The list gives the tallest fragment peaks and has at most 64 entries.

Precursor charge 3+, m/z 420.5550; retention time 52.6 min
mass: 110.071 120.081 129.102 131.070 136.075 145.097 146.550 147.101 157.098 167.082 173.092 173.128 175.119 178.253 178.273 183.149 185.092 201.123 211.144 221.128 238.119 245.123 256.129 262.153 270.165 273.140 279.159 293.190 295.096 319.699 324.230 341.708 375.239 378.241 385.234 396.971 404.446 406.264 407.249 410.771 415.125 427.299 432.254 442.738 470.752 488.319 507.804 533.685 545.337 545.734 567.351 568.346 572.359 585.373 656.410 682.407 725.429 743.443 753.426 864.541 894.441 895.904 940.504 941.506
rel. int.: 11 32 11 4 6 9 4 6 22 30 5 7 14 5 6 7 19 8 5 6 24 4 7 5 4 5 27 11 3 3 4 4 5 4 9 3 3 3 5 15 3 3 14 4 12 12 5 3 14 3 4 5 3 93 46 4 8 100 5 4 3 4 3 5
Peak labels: {"y1": 175.119, "y4": 432.254, "y5": 545.337, "y6": 682.407, "y6^2": 341.708, "y10": 940.504, "y10^2": 470.752, "b2": 173.092, "a2": 145.097, "Imm-H": 110.071, "Imm-F": 120.081}
Assignment: ATFGSGGHLSLGR 99%
Chemical formula: C54H86N18O17
Precursor error: +1.1 ppm
Explained intensity: 17%
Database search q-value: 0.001
Protein match: Calpain-15 (CAPN15, O75808)
Residues: 855-867
Protein's organism: Homo sapiens
Precursor neutral mass: 1258.643 Da
Residues whose order the peaks leave open: A1-T2, G4-G7, S10-G12

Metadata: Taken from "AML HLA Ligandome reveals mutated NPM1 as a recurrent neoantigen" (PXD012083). Organism of origin: Homo sapiens. Experimental condition: clinical group: acute myeloid leukemia; extract: HLA-bound peptides (immunoprecipitation). Which protease was used? None; the peptides were measured undigested. Peptides were fragmented with HCD.